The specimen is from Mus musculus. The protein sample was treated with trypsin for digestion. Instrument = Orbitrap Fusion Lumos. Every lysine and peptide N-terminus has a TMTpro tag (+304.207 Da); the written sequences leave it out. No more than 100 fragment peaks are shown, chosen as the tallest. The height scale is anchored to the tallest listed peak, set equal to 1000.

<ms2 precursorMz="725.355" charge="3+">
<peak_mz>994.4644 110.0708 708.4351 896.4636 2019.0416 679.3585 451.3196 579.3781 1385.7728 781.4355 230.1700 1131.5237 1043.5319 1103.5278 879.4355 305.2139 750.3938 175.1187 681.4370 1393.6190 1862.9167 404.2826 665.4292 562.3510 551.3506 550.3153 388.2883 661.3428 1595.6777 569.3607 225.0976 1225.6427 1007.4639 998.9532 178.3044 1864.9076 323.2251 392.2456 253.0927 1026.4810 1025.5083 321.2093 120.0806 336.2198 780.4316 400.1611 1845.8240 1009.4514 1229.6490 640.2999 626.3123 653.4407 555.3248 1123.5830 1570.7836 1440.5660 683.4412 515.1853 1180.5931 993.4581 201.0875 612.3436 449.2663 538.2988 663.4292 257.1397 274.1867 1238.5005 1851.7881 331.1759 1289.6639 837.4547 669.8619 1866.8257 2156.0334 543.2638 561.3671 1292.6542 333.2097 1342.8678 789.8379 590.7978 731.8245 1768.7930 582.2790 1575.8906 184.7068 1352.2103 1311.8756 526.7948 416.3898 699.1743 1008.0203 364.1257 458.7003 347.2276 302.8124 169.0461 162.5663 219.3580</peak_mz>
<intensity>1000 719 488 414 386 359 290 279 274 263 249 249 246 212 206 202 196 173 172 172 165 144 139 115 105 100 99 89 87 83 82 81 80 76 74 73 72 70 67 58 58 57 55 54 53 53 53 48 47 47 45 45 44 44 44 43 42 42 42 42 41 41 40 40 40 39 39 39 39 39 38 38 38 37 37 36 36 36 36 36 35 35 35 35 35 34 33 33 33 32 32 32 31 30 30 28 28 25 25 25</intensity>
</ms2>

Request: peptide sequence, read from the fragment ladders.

The precursor at m/z 725.355, charge 3+, has a neutral mass of 2173.043 Da.

With water plus a proton (19.018) as the starting point, the y ladder from the C-terminus reads:
y1 451.3196: +432.3018 = K(+304.21)
y2 579.3781: +128.0585 = Q
y4 781.4355: +202.0574 = possibly D + S (order not shown)
y5 896.4636: +115.0281 = D
y6 1043.5319: +147.0683 = F
y7 1180.5931: +137.0612 = H
Beyond the last y ion, up to the whole peptide (MH+): 993.46 = a gap that this step does not resolve

b ions read from the N-terminal end; the starting point is a proton (1.007):
b1 392.2456: +391.2383 = S with the terminal +304.21
b2 449.2663: +57.0207 = G
b3 550.3153: +101.0490 = T
b4 679.3585: +129.0432 = E
b5 750.3938: +71.0353 = A
b6 879.4355: +129.0417 = E
b7 994.4644: +115.0289 = D
b8 1131.5237: +137.0593 = H
b10 1393.6190: +262.0953 = possibly D + F, or M + M (order not shown)
b12 1595.6777: +202.0587 = possibly A + M, or C + V, or D + S (order not shown)
Between the last b ion and the whole peptide (MH+ - H2O): 560.36 = possibly K(+304.21) + Q (order not shown)

Result: SGTEAEDHFD[202.0587 Da]QK, incomplete where a mass is shown.

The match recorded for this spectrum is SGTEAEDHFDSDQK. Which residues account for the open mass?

202.0587: SD, 202.059 by calculation
Calculated mass 2173.042 Da; observed 2173.043 Da.

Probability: 99%
Annotation:
110.0708,immonium H
120.0806,immonium F
201.0875,internal EA
225.0976,internal DH-CO
253.0927,internal DH
305.2139,intact tag
392.2456,b1
400.1611,internal DHF
449.2663,b2
451.3196,y1
515.1853,internal DHFD
550.3153,b3
561.3671,y2-H2O
562.3510,y2-NH3
579.3781,y2
590.7978,y7++
661.3428,b4-H2O
679.3585,b4
731.8245,b11-H2O++
750.3938,b5
781.4355,y4
879.4355,b6
896.4636,y5
994.4644,b7
1043.5319,y6
1103.5278,a8
1131.5237,b8
1180.5931,y7
1393.6190,b10
1595.6777,b12